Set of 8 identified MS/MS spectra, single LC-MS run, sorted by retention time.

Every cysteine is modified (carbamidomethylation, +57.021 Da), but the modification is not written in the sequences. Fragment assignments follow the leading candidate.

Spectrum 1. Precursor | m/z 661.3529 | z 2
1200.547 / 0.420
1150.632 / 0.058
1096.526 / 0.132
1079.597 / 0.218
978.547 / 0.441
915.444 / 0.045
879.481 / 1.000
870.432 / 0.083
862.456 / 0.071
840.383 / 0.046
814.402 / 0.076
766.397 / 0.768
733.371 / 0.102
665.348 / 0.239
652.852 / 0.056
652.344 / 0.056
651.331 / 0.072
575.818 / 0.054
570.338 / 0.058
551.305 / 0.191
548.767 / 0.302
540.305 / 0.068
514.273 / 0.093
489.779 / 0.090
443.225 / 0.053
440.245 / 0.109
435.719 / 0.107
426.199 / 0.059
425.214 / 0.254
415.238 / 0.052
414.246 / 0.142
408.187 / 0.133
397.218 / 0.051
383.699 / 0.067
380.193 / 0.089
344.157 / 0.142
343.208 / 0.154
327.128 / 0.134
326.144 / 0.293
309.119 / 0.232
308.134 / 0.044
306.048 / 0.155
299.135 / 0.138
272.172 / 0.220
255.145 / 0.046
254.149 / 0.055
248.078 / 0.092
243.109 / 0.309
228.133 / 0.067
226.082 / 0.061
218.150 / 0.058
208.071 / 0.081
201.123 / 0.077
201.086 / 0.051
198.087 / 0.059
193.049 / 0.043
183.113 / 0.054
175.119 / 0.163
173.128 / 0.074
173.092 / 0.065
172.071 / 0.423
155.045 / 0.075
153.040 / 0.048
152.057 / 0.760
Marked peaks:
  155.045 b2-NH3
  172.071 b2
  173.092 int AT
  173.128 int TV-CO
  175.119 y1
  183.113 int TV-H2O
  201.123 int TV
  226.082 b3-NH3
  243.109 b3
  255.145 y2-NH3
  272.172 y2
  326.144 b4-H2O
  327.128 b4-NH3
  343.208 y3
  344.157 b4
  383.699 y7^2
  397.218 y4-NH3
  414.246 y4
  425.214 b5-H2O
  426.199 b5-NH3
  440.245 y8^2
  443.225 b5
  489.779 y9^2
  540.305 y10^2
  551.305 y5
  575.818 y11^2
  652.344 precursor-H2O^2
  665.348 y6
  766.397 y7
  862.456 y8-NH3
  879.481 y8
  978.547 y9
  1079.597 y10
  1150.632 y11
ID: GNATVITNHAAPR
Assignment confidence: 99%
Modifications: none | From protein: DNA (cytosine-5-)-methyltransferase (SPO1049, Q5LUK5) | Residues: 231-243 | Observed mass: 1320.691 Da | Order not fixed by the main ion series: G1-N2

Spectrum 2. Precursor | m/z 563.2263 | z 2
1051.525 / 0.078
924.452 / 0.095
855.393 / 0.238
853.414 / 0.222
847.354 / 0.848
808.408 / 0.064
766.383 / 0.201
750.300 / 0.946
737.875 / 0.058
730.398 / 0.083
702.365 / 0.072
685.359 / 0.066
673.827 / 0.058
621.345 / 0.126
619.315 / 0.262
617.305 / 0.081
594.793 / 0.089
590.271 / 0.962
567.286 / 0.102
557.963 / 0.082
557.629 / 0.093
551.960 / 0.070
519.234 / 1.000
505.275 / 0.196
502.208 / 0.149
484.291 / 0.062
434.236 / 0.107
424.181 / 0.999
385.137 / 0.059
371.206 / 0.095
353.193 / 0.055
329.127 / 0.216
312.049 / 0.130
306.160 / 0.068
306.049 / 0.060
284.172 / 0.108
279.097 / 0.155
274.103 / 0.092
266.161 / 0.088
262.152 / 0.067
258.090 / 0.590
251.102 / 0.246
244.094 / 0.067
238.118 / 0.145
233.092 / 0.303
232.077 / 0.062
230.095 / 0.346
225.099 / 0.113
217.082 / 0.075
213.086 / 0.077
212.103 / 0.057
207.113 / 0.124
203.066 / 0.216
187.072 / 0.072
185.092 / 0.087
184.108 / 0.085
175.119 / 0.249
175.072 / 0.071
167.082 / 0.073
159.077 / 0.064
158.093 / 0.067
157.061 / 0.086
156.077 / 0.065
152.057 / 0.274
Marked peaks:
  158.093 y1-NH3
  175.119 y1
  185.092 int DP-CO
  213.086 int DP
  230.095 int PC-CO
  232.077 int CA
  251.102 a2
  258.090 int PC
  262.152 y2
  279.097 b2
  329.127 int PCA
  424.181 y7^2
  502.208 y4-NH3
  519.234 y4
  590.271 y5
  750.300 y6
  847.354 y7
ID: YDPCAPCSR
Assignment confidence: 99%
Modifications: only the fixed ones | From protein: Carboxynorspermidine/carboxyspermidine decarboxylase (nspC, Q5LVU5) | Residues: 155-163 | Observed mass: 1124.438 Da | Order not fixed by the main ion series: Y1-D2, P6-C7

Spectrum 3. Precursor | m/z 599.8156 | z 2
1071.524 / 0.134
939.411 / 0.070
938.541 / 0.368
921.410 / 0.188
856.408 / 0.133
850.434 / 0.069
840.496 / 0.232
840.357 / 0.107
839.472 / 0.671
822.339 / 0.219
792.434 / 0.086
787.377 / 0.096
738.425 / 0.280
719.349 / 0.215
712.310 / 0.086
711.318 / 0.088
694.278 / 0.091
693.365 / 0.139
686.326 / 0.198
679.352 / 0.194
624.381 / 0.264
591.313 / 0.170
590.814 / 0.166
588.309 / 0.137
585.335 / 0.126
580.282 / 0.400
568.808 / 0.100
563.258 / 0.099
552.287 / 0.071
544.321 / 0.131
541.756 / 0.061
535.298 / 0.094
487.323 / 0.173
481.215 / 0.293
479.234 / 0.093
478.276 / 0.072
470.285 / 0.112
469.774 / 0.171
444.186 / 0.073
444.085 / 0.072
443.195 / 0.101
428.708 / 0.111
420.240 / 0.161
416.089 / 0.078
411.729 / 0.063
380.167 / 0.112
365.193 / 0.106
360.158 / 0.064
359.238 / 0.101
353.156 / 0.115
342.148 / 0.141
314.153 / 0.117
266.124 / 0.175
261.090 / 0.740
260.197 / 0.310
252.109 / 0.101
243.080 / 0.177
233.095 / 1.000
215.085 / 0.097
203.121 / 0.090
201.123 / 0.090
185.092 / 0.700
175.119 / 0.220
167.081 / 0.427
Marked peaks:
  201.123 int VT
  233.095 a2
  243.080 b2-H2O
  252.109 int NH
  260.197 y2
  261.090 b2
  266.124 int HQ
  342.148 b3-H2O
  353.156 int TNH
  360.158 b3
  365.193 int HQV
  380.167 int NHQ
  411.729 y7-NH3^2
  420.240 y7^2
  443.195 b4-H2O
  469.774 y8^2
  478.276 int HQVI
  479.234 int NHQV
  481.215 int TNHQ
  487.323 y4
  535.298 y9^2
  590.814 precursor-H2O^2
  591.313 precursor-H2O^2 13C
  624.381 y5
  712.310 b6
  738.425 y6
  839.472 y7
  938.541 y8
ID: EMVTNHQVIK
Assignment confidence: 99%
Modifications: none | From protein: Type I secretion system ATPase (SPO3728, Q5LM36) | Residues: 559-568 | Observed mass: 1197.617 Da | Order not fixed by the main ion series: Q7-V8, I9-K10

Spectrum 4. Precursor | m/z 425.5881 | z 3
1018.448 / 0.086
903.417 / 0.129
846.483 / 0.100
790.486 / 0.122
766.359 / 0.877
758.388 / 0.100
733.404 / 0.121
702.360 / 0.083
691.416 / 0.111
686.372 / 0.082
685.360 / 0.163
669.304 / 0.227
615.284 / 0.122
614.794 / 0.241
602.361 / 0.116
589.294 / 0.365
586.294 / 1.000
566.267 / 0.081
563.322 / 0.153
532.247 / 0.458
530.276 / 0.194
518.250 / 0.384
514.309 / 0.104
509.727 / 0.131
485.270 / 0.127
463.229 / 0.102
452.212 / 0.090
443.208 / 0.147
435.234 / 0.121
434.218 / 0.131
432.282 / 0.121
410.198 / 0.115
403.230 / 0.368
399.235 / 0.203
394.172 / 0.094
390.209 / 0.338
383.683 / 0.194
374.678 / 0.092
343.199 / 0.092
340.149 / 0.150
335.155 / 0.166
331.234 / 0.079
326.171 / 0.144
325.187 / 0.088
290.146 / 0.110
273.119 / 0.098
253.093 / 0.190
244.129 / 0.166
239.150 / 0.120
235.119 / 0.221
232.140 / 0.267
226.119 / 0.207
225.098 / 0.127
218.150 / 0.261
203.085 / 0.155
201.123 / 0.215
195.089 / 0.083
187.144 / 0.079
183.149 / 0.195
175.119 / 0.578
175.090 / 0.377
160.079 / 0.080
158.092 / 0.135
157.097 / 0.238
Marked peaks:
  201.123 y2-NH3
  218.150 y2
  331.234 y3
  432.282 y4
  485.270 b5
  563.322 y5
  602.361 y11^2
  691.416 y6
  790.486 y7
ID: AADKVVKMTIAK
Assignment confidence: 90%
Modifications: none | From protein: DNA-binding protein HU (hup, Q5LM20) | Residues: 72-83 | Observed mass: 1273.742 Da | Order not fixed by the main ion series: A2-V5, A11-K12
Probably co-isolated: GVAMNPIDHPHGGGEGR (4+), giving b2 157.097, y1 175.119, y2 232.140, y6 532.247, y7 669.304, y8 766.359, y9 903.417, y10 1018.448

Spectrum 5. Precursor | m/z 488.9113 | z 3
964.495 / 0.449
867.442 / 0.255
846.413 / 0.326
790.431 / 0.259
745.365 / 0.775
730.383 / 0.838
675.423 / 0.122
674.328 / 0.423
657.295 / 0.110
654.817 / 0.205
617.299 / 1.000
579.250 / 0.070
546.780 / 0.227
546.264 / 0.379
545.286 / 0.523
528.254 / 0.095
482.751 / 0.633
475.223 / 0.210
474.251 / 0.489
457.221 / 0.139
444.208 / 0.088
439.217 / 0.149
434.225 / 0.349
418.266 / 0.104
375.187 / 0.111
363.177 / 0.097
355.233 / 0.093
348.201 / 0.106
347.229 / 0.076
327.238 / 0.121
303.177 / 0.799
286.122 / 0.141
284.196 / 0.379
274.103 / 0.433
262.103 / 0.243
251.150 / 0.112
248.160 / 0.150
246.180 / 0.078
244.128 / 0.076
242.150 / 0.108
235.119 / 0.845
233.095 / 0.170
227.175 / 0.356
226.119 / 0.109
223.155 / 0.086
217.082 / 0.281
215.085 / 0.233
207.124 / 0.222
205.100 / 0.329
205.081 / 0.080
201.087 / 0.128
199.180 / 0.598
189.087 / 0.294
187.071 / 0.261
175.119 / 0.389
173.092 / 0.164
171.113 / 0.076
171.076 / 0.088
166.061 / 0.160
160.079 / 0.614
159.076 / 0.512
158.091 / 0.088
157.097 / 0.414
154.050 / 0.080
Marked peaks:
  157.097 b2
  158.091 y1-NH3
  175.119 y1
  226.119 b3-H2O
  244.128 b3
  274.103 int SEG
  303.177 y3
  348.201 int PHL
  363.177 int GAPH
  434.225 y9^2
  475.223 y5
  482.751 y10^2
  528.254 y6-H2O
  546.264 y6
  546.780 y12^2
  617.299 y7
  654.817 y14^2
  730.383 y8
  867.442 y9
  964.495 y10
ID: GVSEGAPHLAAGDGAR
Assignment confidence: 99%
Modifications: none | From protein: Peptidyl-tRNA hydrolase (pth, Q5LV91) | Residues: 163-178 | Observed mass: 1463.712 Da | Order not fixed by the main ion series: G1-V2, G5-A6, G12-D13, G14-A15
Probably co-isolated: MTAEAPAMR (2+), giving b2 233.095, y4 474.251, y5 545.286, y6 674.328, y7 745.365, y8 846.413

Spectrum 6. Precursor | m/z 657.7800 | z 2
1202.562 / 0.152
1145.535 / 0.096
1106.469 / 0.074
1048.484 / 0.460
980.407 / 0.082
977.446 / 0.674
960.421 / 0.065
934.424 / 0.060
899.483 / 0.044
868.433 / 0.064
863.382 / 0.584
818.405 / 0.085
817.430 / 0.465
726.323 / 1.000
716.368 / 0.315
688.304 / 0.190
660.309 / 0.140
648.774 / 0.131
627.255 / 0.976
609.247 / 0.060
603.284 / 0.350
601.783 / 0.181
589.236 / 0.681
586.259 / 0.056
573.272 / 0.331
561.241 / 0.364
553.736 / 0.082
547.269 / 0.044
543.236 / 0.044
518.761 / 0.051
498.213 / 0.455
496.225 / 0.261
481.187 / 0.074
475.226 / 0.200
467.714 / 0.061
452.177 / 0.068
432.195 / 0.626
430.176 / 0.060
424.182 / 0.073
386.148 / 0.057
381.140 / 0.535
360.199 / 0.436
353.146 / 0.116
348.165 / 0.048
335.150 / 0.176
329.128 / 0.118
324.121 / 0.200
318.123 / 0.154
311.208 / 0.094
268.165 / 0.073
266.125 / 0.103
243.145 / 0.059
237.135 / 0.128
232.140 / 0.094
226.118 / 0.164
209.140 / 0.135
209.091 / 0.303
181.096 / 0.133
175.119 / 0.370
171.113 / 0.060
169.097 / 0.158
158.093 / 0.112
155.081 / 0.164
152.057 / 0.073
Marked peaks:
  158.093 y1-NH3
  175.119 y1
  181.096 a2
  209.091 b2
  209.140 int HV-CO
  237.135 int HV
  266.125 int GAH
  318.123 y2-NH3
  324.121 b3
  335.150 y2
  353.146 a4
  381.140 b4
  424.182 a5
  432.195 y6^2
  452.177 b5
  467.714 y7^2
  481.187 y3-NH3
  496.225 y8^2
  498.213 y3
  553.736 y9^2
  561.241 a6
  589.236 b6
  609.247 y4-H2O
  627.255 y4
  648.774 precursor-H2O^2
  660.309 a7
  688.304 b7
  726.323 y5
  863.382 y6
  934.424 y7
  980.407 b9
  1106.469 y9
ID: (pyro)-QPDGAHVEYCR
Assignment confidence: 99%
Modifications: cyclisation to pyroglutamate on the N-terminus | From protein: Phospho-2-dehydro-3-deoxyheptonate aldolase (SPO1942, Q5LS28) | Residues: 279-289 | Observed mass: 1313.545 Da | Order not fixed by the main ion series: Q1-P2
Probably co-isolated: IGPACTIQDQGR (2+), giving b2 171.113, y2 232.140, b3 268.165, y3 360.199, y4 475.226, y5 603.284, y6 716.368, y8 977.446, y9 1048.484, y10 1145.535, y11 1202.562

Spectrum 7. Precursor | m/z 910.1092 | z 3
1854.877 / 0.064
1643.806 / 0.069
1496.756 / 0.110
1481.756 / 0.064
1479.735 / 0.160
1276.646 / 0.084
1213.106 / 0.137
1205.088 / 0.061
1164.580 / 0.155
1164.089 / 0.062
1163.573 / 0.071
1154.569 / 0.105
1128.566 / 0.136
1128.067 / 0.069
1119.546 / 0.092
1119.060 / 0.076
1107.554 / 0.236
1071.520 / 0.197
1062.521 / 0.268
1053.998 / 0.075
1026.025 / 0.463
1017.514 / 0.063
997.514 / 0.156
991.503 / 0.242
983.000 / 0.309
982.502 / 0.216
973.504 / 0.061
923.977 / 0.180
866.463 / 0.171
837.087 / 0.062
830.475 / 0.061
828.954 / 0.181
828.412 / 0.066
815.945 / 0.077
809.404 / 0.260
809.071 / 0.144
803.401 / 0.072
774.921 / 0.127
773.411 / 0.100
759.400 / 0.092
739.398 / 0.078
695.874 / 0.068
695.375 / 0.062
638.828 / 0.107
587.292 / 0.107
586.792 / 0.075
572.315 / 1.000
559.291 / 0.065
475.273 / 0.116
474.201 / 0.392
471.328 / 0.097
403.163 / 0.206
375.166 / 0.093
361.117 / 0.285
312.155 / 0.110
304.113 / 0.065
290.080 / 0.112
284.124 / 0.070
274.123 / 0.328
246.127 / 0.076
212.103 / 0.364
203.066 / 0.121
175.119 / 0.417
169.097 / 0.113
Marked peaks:
  175.119 y1
  203.066 b2
  284.124 int DPA
  304.113 b3
  375.166 int PNY
  572.315 y6
  638.828 y13^2
  695.375 y14^2
  695.874 y14^2 13C
  759.400 y15^2
  809.071 y23^3
  809.404 y23^3 13C
  815.945 y16^2
  866.463 y17^2
  923.977 y18^2
  997.514 y19^2
  1017.514 y20-NH3^2
  1026.025 y20^2
  1107.554 y21^2
  1164.580 y22^2
  1213.106 y23^2
  1276.646 y13
ID: SDTPNYGFDTLQIHAGARPDPATGAR
Assignment confidence: 99%
Modifications: none | From protein: O-acetylhomoserine aminocarboxypropyltransferase (SPO1431, Q5LTI3) | Residues: 2-27 | Observed mass: 2727.306 Da | Order not fixed by the main ion series: S1-D2, H14-D20, P21-A25

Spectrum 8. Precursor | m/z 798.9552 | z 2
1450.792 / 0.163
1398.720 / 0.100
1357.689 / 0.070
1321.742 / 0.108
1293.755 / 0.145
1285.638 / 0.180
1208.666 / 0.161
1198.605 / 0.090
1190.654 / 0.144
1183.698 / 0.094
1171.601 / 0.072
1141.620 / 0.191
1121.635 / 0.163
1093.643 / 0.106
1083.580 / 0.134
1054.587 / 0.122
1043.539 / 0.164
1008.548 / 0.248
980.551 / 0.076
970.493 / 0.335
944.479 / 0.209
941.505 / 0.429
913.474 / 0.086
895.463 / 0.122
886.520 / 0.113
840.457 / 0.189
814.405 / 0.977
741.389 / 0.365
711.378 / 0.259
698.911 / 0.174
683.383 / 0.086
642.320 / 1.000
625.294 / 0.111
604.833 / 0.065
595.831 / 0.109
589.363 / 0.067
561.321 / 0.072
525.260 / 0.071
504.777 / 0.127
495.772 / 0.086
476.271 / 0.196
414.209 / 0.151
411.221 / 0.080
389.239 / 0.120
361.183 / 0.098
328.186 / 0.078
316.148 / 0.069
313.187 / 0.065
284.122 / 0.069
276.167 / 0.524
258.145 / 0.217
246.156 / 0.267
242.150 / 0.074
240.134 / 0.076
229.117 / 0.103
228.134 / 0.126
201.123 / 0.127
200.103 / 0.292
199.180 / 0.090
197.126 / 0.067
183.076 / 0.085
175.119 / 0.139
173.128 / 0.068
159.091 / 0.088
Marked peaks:
  183.076 b2-H2O
  258.145 y2-H2O
  389.239 y3
  414.209 b4
  476.271 y4
  495.772 b10-H2O^2
  504.777 b10^2
  561.321 b11^2
  589.363 y5
  595.831 b12-H2O^2
  604.833 b12^2
  683.383 a7
  698.911 y13^2
  711.378 b7
  886.520 y8
  895.463 b9
  980.551 a10
  1008.548 b10
  1093.643 a11
  1121.635 b11
  1183.698 y11
  1190.654 b12-H2O
  1208.666 b12
  1293.755 a13
  1321.742 b13
  1450.792 b14
ID: AEGRPTVPSLLSLEK
Assignment confidence: 90%
Modifications: none | From protein: Hydroxyacylglutathione hydrolase (gloB, Q5LNN5) | Residues: 203-217 | Observed mass: 1595.896 Da | Order not fixed by the main ion series: A1-E2, G3-R4, P5-V7, P8-S9
Probably co-isolated: LDVQSLTVVPPGDTR (2+), giving y1 175.119, b2 229.117, y2 276.167, b3 328.186, y6 642.320, y7 741.389, y8 840.457, y9 941.505, y10 1054.587, y11 1141.620

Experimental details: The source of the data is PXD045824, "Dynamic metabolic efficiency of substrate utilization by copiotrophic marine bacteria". The study covers Alteromonas macleodii and Ruegeria pomeroyi DSS-3. Experimental condition: strain: DSS-3; material: cells; medium: glucose + acetate. The protein sample was treated with trypsin for digestion. Instrument of acquisition: Orbitrap Fusion.